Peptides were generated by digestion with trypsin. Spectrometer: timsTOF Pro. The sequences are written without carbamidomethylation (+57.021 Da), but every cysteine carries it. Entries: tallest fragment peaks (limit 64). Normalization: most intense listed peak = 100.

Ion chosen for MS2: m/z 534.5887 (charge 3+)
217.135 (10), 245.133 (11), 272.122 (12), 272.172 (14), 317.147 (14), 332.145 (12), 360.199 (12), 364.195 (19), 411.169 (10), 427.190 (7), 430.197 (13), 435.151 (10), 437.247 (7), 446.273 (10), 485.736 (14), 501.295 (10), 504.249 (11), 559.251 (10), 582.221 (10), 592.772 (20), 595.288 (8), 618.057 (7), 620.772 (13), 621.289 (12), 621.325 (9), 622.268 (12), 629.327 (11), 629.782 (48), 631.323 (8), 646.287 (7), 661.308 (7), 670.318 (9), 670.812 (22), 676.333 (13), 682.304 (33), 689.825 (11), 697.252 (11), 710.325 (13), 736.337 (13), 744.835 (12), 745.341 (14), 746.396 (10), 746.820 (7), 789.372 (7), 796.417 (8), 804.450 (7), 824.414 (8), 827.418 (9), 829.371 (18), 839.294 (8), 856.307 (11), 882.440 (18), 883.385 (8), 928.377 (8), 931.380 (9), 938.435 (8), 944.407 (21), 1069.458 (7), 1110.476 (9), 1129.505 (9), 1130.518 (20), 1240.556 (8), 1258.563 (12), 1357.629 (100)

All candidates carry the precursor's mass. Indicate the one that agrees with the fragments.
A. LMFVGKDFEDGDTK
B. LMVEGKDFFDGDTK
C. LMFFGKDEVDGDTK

B, that is, LMVEGKDFFDGDTK. Ion matches (b and y): 3 for A, 9 for B and 3 for C.

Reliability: very strong, 99%
Peak identities:
y6 682.304
y7 +F 829.371
y8 +D 944.407
y10 +GK 1129.505
y11 +E 1258.563
y11++ 629.782
y12 +V 1357.629
y13++ +M 744.835
b2 +LM 245.133
y11-H2O 1240.556
y11-H2O++ 620.772
y12-H2O++ 670.318
y12-NH3++ 670.812
y13-NH3++ 736.337
a2 217.135
internal FDGD 435.151
y13++ isotope 745.341